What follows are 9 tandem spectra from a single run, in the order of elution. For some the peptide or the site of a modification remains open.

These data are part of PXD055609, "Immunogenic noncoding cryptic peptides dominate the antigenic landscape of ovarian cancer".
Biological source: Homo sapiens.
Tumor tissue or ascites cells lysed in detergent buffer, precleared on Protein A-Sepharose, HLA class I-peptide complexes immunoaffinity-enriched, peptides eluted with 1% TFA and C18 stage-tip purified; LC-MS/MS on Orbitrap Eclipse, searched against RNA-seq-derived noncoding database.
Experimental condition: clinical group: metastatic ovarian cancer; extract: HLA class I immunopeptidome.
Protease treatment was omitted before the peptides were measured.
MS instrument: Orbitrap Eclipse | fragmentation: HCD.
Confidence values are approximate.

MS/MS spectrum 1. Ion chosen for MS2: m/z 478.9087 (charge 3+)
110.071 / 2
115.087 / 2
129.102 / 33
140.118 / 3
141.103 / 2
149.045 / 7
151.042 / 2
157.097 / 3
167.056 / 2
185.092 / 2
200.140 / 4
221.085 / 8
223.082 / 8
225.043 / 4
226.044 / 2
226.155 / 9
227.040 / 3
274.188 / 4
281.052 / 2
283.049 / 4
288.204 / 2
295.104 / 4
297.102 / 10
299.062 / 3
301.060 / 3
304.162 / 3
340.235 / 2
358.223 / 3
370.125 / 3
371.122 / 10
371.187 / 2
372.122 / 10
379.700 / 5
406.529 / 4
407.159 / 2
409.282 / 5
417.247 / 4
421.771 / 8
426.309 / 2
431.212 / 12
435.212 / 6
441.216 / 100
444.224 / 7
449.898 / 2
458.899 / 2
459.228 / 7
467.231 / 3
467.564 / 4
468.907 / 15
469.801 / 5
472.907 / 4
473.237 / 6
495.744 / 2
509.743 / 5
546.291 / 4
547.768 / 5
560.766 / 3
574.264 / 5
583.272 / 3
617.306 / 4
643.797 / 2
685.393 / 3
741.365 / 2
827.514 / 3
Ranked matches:
1. SPRSSSRMEERL	good
Ions assigned:
288.204	y2
417.247	y3
546.291	y4
547.768	y9(2+)
449.898	y11(3+)
185.092	b2
379.700	b7(2+)
509.743	b9(2+)
574.264	b10(2+)
495.744	y8-17(2+)
617.306	y10-17(2+)
741.365	b7-17
371.187	b7-17(2+)
643.797	b11-17(2+)
157.097	a2
472.907	precursor-18(3+)
473.237	precursor-17(3+)

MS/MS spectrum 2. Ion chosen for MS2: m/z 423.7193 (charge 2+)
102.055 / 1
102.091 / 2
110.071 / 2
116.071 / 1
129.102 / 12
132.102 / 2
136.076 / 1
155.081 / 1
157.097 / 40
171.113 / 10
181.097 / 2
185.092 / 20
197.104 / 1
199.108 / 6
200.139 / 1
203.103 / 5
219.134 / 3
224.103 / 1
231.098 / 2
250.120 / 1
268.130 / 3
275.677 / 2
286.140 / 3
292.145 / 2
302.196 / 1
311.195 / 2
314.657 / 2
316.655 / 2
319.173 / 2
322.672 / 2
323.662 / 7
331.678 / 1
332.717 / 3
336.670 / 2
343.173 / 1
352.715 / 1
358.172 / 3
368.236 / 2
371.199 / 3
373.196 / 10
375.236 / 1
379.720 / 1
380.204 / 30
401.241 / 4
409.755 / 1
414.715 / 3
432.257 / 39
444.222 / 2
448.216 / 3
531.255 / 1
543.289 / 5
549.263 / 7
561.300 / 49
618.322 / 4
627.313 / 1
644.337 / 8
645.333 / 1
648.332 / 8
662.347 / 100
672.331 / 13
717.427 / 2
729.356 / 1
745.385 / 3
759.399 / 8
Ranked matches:
1. SPTEGRSL	firm
Ions assigned:
132.102	y1
219.134	y2
375.236	y3
432.257	y4
561.300	y5
662.347	y6
331.678	y6(2+)
759.399	y7
380.204	y7(2+)
185.092	b2
286.140	b3
314.657	b6(2+)
358.172	b7(2+)
543.289	y5-18
644.337	y6-18
322.672	y6-18(2+)
371.199	y7-18(2+)
268.130	b3-18
157.097	a2
414.715	precursor-18(2+)
171.113	int(PT-28)
181.097	int(PT-18)
199.108	int(PT)
203.103	int(TE-28)
231.098	int(TE)
343.173	int(EGR)
444.222	int(TEGR)
102.055	imm E

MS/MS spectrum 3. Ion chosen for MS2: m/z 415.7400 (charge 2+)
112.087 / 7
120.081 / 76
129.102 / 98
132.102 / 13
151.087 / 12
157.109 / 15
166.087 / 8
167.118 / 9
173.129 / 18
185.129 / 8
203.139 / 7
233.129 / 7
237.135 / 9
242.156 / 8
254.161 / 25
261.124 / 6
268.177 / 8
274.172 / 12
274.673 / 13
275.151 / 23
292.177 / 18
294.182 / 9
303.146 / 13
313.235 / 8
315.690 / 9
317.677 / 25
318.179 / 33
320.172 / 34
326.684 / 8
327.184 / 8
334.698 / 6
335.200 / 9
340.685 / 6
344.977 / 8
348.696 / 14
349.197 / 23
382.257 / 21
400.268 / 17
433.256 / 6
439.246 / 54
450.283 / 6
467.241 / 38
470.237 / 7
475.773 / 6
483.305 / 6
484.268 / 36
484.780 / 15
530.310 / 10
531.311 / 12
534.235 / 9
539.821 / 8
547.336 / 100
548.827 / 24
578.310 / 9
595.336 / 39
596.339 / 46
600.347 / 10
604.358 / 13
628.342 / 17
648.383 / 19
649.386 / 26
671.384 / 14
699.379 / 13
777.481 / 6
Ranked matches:
1. RPTTTAAL	good
2. RASLEAAI	speculative
Ions assigned (top candidate):
132.102	y1
203.139	y2
254.161	b2
628.342	b6
699.379	b7
185.129	y2-18
237.135	b2-17
600.347	a6
671.384	a7
112.087	imm R-17
Probably mixed in: RYFKTPRKF (3+), giving y1 166.087, y2 294.182, b2 320.172, y3 450.283, b3 467.241, y4 547.336, b4 595.336, y5 648.383

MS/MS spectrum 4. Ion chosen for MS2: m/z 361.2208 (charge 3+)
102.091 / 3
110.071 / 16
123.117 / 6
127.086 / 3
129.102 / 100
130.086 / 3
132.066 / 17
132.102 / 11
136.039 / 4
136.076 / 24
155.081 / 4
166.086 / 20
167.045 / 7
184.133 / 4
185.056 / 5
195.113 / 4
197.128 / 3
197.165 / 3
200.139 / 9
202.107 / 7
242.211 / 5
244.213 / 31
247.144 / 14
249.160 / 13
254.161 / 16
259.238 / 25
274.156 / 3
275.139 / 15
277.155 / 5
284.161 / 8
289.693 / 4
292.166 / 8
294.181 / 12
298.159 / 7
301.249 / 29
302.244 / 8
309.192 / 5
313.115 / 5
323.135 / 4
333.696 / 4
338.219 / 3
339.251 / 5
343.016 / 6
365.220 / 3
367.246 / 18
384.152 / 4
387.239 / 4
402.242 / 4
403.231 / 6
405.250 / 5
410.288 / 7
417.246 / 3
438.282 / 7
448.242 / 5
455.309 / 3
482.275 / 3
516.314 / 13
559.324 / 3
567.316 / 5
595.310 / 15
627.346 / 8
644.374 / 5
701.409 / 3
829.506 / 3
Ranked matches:
1. RPLAQLREV	good
Ions assigned:
403.231	y3
516.314	y4
644.374	y5
254.161	b2
367.246	b3
438.282	b4
627.346	y5-17
339.251	a3
410.288	a4

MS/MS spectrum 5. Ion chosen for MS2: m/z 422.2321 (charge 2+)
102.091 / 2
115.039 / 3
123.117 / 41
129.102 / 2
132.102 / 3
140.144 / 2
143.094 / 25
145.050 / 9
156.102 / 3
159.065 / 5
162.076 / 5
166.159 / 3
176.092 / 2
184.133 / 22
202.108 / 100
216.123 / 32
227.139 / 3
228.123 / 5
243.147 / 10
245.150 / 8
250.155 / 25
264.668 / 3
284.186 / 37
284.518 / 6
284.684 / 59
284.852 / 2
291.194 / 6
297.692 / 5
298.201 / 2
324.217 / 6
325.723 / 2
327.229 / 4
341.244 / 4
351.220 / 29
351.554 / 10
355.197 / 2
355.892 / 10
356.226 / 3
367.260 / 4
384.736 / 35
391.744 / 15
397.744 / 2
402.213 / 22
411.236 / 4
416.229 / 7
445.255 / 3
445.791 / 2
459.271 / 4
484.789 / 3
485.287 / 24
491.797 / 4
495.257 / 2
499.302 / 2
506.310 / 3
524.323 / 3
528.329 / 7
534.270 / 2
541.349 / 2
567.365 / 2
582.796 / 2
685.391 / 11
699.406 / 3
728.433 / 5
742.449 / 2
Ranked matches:
1. SPVASAAQL	fair
Ions assigned:
132.102	y1
355.197	b4
495.257	b6-18

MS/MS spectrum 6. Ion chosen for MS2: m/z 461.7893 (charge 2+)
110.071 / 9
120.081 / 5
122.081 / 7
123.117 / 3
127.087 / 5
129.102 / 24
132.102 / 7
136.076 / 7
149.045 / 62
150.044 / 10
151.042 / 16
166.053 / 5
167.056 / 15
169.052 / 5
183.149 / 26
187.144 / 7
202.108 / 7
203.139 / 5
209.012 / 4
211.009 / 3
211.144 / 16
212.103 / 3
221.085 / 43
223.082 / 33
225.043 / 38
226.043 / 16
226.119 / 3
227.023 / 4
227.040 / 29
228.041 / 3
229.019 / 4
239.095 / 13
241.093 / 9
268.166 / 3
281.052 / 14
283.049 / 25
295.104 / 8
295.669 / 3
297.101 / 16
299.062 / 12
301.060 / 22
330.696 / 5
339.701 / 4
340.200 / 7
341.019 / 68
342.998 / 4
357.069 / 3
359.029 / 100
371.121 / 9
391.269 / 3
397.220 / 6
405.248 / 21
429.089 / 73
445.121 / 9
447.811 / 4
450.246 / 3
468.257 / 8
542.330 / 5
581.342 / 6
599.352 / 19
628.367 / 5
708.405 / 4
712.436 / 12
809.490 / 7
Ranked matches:
1. LPLGPNKAL	good
Ions assigned:
132.102	y1
203.139	y2
542.330	y5
599.352	y6
712.436	y7
809.490	y8
405.248	y8(2+)
211.144	b2
183.149	a2

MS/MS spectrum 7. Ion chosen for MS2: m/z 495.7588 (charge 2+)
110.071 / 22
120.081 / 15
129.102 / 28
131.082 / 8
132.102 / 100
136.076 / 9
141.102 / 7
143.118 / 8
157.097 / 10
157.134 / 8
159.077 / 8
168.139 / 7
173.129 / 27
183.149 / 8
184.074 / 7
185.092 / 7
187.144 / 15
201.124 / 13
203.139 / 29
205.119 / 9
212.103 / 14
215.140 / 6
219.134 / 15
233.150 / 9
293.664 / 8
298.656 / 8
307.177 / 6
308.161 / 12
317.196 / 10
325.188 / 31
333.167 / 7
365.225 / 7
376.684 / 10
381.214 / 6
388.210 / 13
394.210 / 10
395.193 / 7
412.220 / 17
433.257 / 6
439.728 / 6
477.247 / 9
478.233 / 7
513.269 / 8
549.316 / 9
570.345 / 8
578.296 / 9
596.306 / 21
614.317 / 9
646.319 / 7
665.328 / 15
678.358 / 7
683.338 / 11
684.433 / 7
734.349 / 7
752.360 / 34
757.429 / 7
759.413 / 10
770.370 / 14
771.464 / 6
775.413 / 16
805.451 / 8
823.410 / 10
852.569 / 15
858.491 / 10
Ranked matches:
1. NPLSTTSSAL	firm
Ions assigned:
132.102	y1
203.139	y2
212.103	b2
325.188	b3
412.220	b4
513.269	b5
614.317	b6
307.177	b3-18
308.161	b3-17
394.210	b4-18
395.193	b4-17
596.306	b6-18
683.338	b7-18
770.370	b8-18

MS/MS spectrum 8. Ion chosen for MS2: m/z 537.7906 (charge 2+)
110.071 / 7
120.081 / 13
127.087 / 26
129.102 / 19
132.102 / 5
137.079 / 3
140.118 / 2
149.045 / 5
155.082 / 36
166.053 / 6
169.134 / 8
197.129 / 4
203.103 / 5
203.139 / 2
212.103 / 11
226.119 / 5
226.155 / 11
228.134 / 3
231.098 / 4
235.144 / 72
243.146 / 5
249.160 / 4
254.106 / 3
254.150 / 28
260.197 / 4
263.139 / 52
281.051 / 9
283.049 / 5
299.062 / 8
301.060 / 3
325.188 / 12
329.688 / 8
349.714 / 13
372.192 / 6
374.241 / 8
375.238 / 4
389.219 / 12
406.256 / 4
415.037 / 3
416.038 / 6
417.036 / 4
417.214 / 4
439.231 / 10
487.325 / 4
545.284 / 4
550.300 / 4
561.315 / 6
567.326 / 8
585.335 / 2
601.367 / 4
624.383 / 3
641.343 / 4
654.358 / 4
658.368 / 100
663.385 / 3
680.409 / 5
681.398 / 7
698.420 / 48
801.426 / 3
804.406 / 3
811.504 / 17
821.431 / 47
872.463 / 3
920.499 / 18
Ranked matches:
1. GPVYPWRSL	firm
Ions assigned:
132.102	y1
375.238	y3
561.315	y4
658.368	y5
329.688	y5(2+)
821.431	y6
920.499	y7
155.082	b2
254.150	b3
417.214	b4
641.343	y5-17
804.406	y6-17
127.087	a2
226.155	a3
389.219	a4
Probably mixed in: VYLPNINKI (2+), giving y2 260.197, b2 263.139, y3 374.241, y4 487.325, y5 601.367, y6 698.420, y7 811.504

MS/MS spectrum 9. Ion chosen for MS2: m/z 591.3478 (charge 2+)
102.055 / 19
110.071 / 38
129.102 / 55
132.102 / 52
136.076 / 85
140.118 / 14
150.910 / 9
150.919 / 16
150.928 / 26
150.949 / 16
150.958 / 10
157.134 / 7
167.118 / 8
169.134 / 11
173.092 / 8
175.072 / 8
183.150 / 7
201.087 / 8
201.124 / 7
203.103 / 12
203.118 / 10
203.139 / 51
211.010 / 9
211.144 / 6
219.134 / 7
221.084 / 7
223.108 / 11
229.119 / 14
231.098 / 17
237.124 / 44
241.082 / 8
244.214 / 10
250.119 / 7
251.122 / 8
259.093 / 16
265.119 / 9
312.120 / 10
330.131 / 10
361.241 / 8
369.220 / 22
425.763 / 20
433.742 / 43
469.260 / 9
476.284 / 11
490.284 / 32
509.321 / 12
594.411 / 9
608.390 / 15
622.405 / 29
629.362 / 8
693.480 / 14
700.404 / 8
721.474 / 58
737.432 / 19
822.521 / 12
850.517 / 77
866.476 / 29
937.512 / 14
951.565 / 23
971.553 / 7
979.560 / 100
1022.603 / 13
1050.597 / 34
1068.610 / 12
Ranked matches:
1. LPARALVEEAL	firm
Ions assigned:
132.102	y1
203.139	y2
971.553	y9
1068.610	y10
211.144	b2
509.321	b5
622.405	b6
721.474	b7
361.241	b7(2+)
850.517	b8
425.763	b8(2+)
979.560	b9
490.284	b9(2+)
1050.597	b10
183.150	a2
594.411	a6
693.480	a7
822.521	a8
951.565	a9
1022.603	a10
312.120	int(EEA-18)
330.131	int(EEA)
608.390	int(PARALV)
102.055	imm E